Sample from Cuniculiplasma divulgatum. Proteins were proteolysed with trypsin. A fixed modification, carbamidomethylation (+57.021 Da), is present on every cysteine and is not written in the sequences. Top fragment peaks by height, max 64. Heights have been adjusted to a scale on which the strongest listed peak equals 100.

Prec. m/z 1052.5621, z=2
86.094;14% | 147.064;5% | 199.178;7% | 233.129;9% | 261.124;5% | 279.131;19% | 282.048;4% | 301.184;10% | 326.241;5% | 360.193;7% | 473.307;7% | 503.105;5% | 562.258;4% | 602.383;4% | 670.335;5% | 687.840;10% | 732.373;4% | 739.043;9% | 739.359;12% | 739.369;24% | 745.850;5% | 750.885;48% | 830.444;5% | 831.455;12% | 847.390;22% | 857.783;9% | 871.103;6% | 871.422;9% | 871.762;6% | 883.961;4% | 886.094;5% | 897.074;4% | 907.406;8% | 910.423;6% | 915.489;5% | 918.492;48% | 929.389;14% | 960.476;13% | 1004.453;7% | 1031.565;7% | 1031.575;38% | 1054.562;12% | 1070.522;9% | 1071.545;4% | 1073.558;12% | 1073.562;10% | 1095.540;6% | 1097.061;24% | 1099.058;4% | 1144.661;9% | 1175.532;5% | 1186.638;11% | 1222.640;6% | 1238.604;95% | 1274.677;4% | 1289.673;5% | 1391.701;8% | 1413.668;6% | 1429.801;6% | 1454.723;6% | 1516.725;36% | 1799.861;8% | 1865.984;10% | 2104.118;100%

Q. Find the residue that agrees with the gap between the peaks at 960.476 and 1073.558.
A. The residue mass of leucine or isoleucine (L/I) is 113.084, which matches the gap of 113.082.

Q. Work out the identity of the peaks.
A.
86.094  immonium L/I
233.129  a2
261.124  b2
360.193  b3
562.258  b5
602.383  y6
732.373  b7
831.455  y8
847.390  b8
918.492  y9
960.476  b9
1031.575  y10
1073.558  b10
1144.661  y11
1186.638  b11
1429.801  y14
2104.118  parent

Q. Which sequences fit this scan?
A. M(+15.99)LVDSIGDIIISNDGATILK
Confidence: very high, 99%

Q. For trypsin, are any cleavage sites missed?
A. No missed cleavages.

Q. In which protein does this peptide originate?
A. Thermosome subunit alpha (CPM_1359, A0A1N5VEY8), residues 50 to 69.